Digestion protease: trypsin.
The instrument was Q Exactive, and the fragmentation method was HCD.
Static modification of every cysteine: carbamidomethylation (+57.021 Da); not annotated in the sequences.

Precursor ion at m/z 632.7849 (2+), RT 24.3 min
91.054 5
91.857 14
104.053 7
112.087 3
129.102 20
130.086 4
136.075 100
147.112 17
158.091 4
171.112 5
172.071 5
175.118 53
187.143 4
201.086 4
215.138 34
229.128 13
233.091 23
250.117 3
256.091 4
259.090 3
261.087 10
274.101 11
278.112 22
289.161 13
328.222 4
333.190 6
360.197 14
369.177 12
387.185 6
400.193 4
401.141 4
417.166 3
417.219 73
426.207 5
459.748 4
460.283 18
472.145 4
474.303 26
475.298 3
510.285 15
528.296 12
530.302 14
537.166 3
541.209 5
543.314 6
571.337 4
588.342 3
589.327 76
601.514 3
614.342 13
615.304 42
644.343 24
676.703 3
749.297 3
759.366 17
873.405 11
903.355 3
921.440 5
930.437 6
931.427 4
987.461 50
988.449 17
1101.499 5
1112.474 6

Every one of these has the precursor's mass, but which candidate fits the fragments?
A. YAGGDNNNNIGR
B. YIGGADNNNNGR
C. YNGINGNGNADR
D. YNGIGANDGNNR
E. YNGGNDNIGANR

Pick E, YNGGNDNIGANR.

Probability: 99%
Ions assigned: immonium Y (136.08); y4 (417.22); y1 (175.12); y10 (987.46); y6 (644.34); b2 (278.11); y7 (759.37); y5 (530.30); y3 (360.20); y2 (289.16); y8 (873.41); b2-NH3 (261.09); y9 (930.44); internal IG (171.11); y11 (1101.50); internal NG (172.07); y1-NH3 (158.09); y4-NH3 (400.19); internal GNDN (401.14); a2 (250.12); immonium R-NH3 (112.09)